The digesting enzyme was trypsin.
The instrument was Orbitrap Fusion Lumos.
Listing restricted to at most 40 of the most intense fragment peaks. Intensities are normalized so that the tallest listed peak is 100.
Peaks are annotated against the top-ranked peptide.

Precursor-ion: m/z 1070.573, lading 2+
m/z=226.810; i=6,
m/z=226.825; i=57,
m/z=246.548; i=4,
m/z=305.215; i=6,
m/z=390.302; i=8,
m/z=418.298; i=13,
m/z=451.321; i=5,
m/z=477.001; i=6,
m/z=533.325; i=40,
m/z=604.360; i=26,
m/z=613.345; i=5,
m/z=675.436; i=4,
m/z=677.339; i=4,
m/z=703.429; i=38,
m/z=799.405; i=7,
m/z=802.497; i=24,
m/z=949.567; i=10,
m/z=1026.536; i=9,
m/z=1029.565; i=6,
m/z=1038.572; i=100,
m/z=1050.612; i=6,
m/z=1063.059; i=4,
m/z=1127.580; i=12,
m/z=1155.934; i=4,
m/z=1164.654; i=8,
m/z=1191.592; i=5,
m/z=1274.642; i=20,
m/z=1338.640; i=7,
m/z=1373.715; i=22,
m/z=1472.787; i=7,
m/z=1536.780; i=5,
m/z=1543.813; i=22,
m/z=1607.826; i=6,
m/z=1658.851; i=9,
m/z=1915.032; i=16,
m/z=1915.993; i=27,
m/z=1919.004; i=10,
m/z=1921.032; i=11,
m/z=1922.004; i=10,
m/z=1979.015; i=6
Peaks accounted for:
- 1038.572: precursor-CH4SO++
- 533.325: b2
- 703.429: b4
- 604.360: b3
- 802.497: b5
- 1543.813: y16-CH4SO
- 1373.715: y14-CH4SO
- 1274.642: y13-CH4SO
- 418.298: b1
- 1127.580: y12-CH4SO
- 949.567: b6
- 1026.536: y11-CH4SO
- 1658.851: y17-CH4SO
- 390.302: a1
- 1164.654: b9
- 1472.787: y15-CH4SO
- 1338.640: y13
- 799.405: y8-CH4SO
- 1607.826: y16
- 305.215: intact tag
- 1050.612: b7
- 1536.780: y15
- 613.345: y6-CH4SO
- 677.339: y6
- 675.436: a4
Assignment: [TMTpro]-LDAVVFTGGIGENAAM[Oxidation]VR
Confidence: 0.99
Mods: a TMTpro tag on the N-terminus and oxidation on M16; Chemical formula: C87[13C]7H155N23[15N]2O29S; Cleavages seen: 9 of 17; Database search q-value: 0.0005; Residues whose order the peaks leave open: I10-E12, N13-R18